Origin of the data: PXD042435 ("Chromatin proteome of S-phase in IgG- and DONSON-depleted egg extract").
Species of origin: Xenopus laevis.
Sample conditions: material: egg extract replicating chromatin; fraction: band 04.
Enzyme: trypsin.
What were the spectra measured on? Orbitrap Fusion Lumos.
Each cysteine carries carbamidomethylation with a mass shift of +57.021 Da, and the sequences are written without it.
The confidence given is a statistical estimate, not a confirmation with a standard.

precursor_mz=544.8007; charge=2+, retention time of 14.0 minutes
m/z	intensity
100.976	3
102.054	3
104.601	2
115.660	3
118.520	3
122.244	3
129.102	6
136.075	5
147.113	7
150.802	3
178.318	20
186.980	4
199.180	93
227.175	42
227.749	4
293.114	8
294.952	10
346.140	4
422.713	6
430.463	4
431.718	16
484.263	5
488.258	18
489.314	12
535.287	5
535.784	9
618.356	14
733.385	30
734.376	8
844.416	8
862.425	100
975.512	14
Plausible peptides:
1. LLEDESVRK: 99%
Monoisotopic mass: 1087.5873 Da
Intensity explained: 78%
Cleavages seen: 6 of 8
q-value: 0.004
Precursor neutral mass: 1087.587 Da
Order not shown by the fragments: S6-R8
Peak identities: 147.11 y1 +K | 489.31 y4 +SVR | 618.36 y5 +E | 733.39 y6 +D | 862.43 y7 +E | 431.72 y7^2+ | 975.51 y8 +L | 488.26 y8^2+ | 227.18 b2 +LL | 129.10 y1-H2O | 844.42 y7-H2O | 422.71 y7-H2O^2+ | 199.18 a2 | 102.05 immonium E